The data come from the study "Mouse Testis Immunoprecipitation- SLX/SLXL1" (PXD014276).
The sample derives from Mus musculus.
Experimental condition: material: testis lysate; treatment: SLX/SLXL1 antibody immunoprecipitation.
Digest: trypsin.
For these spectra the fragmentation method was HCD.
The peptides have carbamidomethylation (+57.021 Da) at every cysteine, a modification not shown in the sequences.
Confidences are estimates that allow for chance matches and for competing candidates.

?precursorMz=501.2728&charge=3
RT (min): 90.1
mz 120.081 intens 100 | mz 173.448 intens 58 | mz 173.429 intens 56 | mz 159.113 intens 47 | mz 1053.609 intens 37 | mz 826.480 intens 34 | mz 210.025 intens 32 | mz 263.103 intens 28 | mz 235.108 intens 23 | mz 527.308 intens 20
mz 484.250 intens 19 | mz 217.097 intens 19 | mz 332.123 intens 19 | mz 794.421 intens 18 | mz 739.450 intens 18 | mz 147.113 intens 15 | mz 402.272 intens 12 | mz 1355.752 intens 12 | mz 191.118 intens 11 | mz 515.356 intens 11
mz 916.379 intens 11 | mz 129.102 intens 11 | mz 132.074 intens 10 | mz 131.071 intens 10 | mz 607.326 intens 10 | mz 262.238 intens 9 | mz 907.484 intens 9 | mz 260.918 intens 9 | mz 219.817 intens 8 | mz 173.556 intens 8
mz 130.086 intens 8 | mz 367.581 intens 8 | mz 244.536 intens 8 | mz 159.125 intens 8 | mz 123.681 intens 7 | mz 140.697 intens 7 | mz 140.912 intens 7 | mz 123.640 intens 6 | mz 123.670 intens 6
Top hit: FDSVGGLSSHIAALK - high
Molecular formula: C67H108N18O21
Calculated monoisotopic mass: 1500.7936 Da
Precursor error: +1.9 ppm
Bonds covered: 7 of 14
Neutral mass: 1500.797 Da
Residues the ladder does not order: F1-D2, S3-V4, G5-L7, S9-H10, A12-L14
Assigned peaks: 120.081 immonium F, 129.102 y(1)-H2O, 130.086 y(1)-NH3, 147.113 y(1), 235.108 a(2), 263.103 b(2), 332.123 b(3)-H2O, 402.272 y(4), 515.356 y(5), 527.308 y(11)^2, 739.450 y(7), 826.480 y(8), 1053.609 y(11)